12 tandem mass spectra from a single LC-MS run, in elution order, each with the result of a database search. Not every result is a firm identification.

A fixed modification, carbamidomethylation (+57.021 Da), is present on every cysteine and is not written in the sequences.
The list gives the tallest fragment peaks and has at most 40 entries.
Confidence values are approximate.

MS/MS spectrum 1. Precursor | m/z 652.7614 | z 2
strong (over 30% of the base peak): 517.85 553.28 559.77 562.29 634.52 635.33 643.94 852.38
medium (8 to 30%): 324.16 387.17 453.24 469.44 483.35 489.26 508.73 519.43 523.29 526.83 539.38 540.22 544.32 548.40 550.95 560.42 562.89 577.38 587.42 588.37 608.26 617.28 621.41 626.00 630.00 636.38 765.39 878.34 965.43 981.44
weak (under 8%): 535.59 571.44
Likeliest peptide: GQ[+0.9840]HESGSGHSSAY
Estimated probability: 95%
Theoretical neutral mass: 1303.5065 Da; Precursor mass error: +1.3 ppm; Intensity explained: 40%; Organism: Homo sapiens; Neutral mass: 1303.508 Da
Matched peaks:
621.41	y6
765.39	y8
852.38	y9
981.44	y10
559.77	y11(2+)
324.16	b3
453.24	b4
540.22	b5
878.34	b9
965.43	b10
483.35	b10(2+)
562.29	b12(2+)
523.29	b5-NH3
643.94	prec-H2O(2+)

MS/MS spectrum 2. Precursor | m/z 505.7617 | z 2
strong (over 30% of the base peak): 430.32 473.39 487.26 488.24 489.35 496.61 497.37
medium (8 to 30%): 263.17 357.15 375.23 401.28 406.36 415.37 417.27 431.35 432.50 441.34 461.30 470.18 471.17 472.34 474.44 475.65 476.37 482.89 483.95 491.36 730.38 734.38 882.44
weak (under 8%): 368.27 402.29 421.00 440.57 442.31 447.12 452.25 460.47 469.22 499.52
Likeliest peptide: KAETGDKVY
Estimated probability: 95%
Theoretical neutral mass: 1009.5080 Da; Precursor mass error: +0.8 ppm; Intensity explained: 33%; Organism: Homo sapiens; Neutral mass: 1009.509 Da
Matched peaks:
882.44	y8
430.32	b4
487.26	b5
730.38	b7
415.37	b8(2+)
469.22	b5-H2O
470.18	b5-NH3
496.61	prec-H2O(2+)
431.35	b4 13C

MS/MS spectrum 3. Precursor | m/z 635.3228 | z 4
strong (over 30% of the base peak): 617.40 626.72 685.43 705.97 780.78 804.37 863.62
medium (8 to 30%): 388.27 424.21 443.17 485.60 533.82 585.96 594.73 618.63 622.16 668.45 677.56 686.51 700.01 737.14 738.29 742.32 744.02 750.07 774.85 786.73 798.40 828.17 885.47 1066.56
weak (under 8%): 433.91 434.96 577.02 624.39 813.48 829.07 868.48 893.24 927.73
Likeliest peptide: KADSSPVKAGVETTTPSKQSN[+0.9840]NKY
Estimated probability: 80%
Competing matches: KADSSPVKAGVETTTPSKQSNN[+0.9840]KY (10%); KADSSPVKAGVETTTPSKQ[+0.9840]SNNKY (5%)
Too few site-determining ions to place the modification firmly.
Neutral mass: 2537.262 Da
Matched peaks for the leading candidate:
424.21	y3
1066.56	y9
750.07	y13(2+)
828.17	y15(2+)
863.62	y16(2+)
927.73	y17(2+)
742.32	y21(3+)
780.78	y22(3+)
804.37	y23(3+)
813.48	b8
443.17	b9(2+)
737.14	b15(2+)
893.24	b18(2+)
705.97	b21(3+)
744.02	b22(3+)
786.73	b23(3+)
668.45	b7-NH3
677.56	b14-H2O(2+)
685.43	b7 or y12(2+)

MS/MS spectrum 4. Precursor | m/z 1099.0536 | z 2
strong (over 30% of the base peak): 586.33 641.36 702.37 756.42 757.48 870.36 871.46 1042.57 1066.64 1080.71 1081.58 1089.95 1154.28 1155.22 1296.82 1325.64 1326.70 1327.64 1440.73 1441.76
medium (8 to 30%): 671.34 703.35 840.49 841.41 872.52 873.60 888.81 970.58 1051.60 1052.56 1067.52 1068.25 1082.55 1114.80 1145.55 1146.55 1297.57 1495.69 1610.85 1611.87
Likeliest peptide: GAERGDAVTPKQDDGGSGLRPL as its M+1 isotope
Estimated probability: 60%
Neutral mass: 2196.093 Da (M+1 peak)
Matched peaks:
756.42	y8
871.46	y9
1440.73	y14
1610.85	y16
586.33	b6
1325.64	b13
840.49	b9-NH3
1089.95	prec-H2O(2+)
757.48	y8 13C
872.52	y9 13C
1441.76	y14 13C
1611.87	y16 13C

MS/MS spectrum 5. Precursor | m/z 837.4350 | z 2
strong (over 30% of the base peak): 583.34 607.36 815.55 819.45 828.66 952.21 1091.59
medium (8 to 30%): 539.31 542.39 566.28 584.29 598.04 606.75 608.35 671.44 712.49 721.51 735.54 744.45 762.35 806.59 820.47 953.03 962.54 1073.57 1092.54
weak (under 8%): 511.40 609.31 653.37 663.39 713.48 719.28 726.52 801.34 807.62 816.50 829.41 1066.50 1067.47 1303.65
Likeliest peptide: RLTPDERSKEGSIW
Estimated probability: 99%
Theoretical neutral mass: 1672.8533 Da; Precursor mass error: +1.3 ppm; Intensity explained: 47%; Organism: Homo sapiens; Neutral mass: 1672.855 Da
Matched peaks:
719.28	y6
806.59	y7
962.54	y8
1091.59	y9
1303.65	y11
583.34	b5
712.49	b6
542.39	b9(2+)
735.54	b13(2+)
1073.57	y9-H2O
566.28	b5-NH3
1066.50	b9-NH3
828.66	prec-H2O(2+)
584.29	b5 13C
713.48	b6 13C
807.62	y7 13C
1067.47	b9-NH3 13C
1092.54	y9 13C

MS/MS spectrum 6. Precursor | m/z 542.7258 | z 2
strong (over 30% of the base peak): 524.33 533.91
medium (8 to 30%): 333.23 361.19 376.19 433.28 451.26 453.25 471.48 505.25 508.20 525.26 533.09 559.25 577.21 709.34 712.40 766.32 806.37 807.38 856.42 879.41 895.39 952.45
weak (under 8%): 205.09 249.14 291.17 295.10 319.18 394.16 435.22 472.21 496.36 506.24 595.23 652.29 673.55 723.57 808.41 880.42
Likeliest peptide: GGGFGGGSGGGFGGG
Estimated probability: 99%
Theoretical neutral mass: 1083.4370 Da; Precursor mass error: +0.1 ppm; Intensity explained: 43%; Organism: Homo sapiens; Neutral mass: 1083.437 Da
Matched peaks:
394.16	y5
451.26	y6
508.20	y7
595.23	y8
652.29	y9
709.34	y10
766.32	y11
376.19	b5
433.28	b6
577.21	b8
895.39	b12
952.45	b13
472.21	b7-H2O
559.25	b8-H2O
291.17	a4
533.91	prec-H2O(2+)

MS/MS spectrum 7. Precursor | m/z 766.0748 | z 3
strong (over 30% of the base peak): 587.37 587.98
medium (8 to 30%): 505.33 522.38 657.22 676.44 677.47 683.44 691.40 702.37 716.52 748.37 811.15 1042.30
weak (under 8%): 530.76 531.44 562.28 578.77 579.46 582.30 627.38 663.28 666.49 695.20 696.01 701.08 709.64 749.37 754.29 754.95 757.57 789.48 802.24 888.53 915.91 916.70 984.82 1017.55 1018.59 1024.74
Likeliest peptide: NVDHSQEAAKAKEVLPAIRGY
Estimated probability: 90%
Theoretical neutral mass: 2295.1971 Da; Precursor mass error: +2.4 ppm; Intensity explained: 15%; Organism: Homo sapiens; Neutral mass: 2295.203 Da
Matched peaks:
579.46	y5
676.44	y6
789.48	y7
888.53	y8
1017.55	y9
1042.30	y19(2+)
811.15	b15(2+)
562.28	y5-NH3
663.28	b6-H2O
1018.59	y9 13C

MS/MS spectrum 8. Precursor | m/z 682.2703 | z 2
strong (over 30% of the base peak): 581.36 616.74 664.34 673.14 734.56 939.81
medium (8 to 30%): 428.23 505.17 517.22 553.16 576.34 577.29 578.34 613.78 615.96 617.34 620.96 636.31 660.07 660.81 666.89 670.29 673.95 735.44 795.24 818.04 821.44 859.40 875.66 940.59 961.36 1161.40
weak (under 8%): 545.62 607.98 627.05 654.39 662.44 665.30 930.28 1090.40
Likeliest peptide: NCDDPETEEAAL
Estimated probability: 90%
Theoretical neutral mass: 1362.5245 Da; Precursor mass error: +1.1 ppm; Intensity explained: 15%; Organism: Homo sapiens; Neutral mass: 1362.526 Da
Matched peaks:
859.40	y8
505.17	b4
961.36	b8
1090.40	b9
1161.40	b10
673.14	prec-H2O(2+)

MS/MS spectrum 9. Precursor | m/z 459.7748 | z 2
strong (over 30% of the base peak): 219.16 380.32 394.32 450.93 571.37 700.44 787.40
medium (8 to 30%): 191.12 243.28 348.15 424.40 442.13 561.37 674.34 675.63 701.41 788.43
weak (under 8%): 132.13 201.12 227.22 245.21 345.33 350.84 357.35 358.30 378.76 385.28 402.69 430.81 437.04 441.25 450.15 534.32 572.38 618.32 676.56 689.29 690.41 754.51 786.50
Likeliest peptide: AFEGRILL
Estimated probability: 99%
Theoretical neutral mass: 917.5335 Da; Precursor mass error: +1.7 ppm; Intensity explained: 73%; Organism: Homo sapiens; Neutral mass: 917.535 Da
Matched peaks:
132.13	y1
245.21	y2
358.30	y3
571.37	y5
700.44	y6
350.84	y6(2+)
424.40	y7(2+)
219.16	b2
348.15	b3
561.37	b5
674.34	b6
787.40	b7
394.32	b7(2+)
227.22	y2-H2O
201.12	b2-H2O
191.12	a2
450.93	prec-H2O(2+)
572.38	y5 13C
701.41	y6 13C
788.43	b7 13C

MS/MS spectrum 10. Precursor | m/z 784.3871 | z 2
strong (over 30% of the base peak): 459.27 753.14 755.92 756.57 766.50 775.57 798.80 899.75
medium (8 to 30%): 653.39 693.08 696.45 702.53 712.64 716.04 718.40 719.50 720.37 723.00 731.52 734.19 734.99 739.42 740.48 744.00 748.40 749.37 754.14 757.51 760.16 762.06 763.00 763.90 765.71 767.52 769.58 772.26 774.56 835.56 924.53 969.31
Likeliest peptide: YVKWIEDTIAENS
Estimated probability: 45%
Neutral mass: 1566.760 Da
Matched peaks:
653.39	y11(2+)
775.57	prec-H2O(2+)

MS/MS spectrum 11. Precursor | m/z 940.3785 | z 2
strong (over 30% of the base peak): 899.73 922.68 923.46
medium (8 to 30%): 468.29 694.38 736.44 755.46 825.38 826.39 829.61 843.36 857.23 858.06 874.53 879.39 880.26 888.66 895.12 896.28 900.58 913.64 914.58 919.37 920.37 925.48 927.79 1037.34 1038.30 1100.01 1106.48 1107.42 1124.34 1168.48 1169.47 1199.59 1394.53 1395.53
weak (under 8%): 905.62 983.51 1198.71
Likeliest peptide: QELNPEMGTDNDSENW as its M+1 isotope
Estimated probability: 90%
Theoretical neutral mass: 1877.7374 Da; Intensity explained: 29%; Organism: Homo sapiens; Neutral mass: 1878.742 Da (M+1 peak)
Matched peaks:
879.39	y7
1037.34	y9
1168.48	y10
1394.53	y12
468.29	b4-NH3
694.38	b6-NH3
825.38	b7-NH3
983.51	b9-NH3
826.39	b7-NH3 13C
1038.30	y9 13C
1169.47	y10 13C
1395.53	y12 13C

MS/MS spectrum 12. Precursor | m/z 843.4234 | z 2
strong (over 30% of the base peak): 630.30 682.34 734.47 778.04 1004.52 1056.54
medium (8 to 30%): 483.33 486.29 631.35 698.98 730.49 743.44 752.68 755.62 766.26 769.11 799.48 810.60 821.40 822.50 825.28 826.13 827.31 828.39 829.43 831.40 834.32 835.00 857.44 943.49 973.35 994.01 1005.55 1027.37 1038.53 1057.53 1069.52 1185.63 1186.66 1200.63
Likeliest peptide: TPTGEPVFGGLPQN[+0.9840]ASL
Estimated probability: 70%
Competing matches: TPTGEPVFGGLPQ[+0.9840]NASL (15%)
Too few site-determining ions to place the modification firmly.
Organism: Homo sapiens; Neutral mass: 1684.832 Da
Matched peaks for the leading candidate:
630.30	y6
743.44	y7
857.44	y9
1004.52	y10
1200.63	y12
486.29	b5
682.34	b7
829.43	b8
943.49	b10
1056.54	b11
1038.53	b11-H2O
834.32	prec-H2O(2+)
631.35	y6 13C
1005.55	y10 13C
1057.53	b11 13C

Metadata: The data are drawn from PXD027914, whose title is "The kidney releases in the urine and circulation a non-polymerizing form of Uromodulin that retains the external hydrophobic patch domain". Taxonomy: Homo sapiens. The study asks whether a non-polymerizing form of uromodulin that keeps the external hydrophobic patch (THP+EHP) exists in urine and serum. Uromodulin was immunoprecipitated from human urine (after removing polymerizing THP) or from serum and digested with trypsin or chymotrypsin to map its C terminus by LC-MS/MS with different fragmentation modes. The sample: method: Orbitrap Fusion Lumos, chymotrypsin digest, CID. Digestion of the proteins employed chymotrypsin. Fragmentation type: CID. Fragment masses are of low resolution, good to about 0.5 m/z.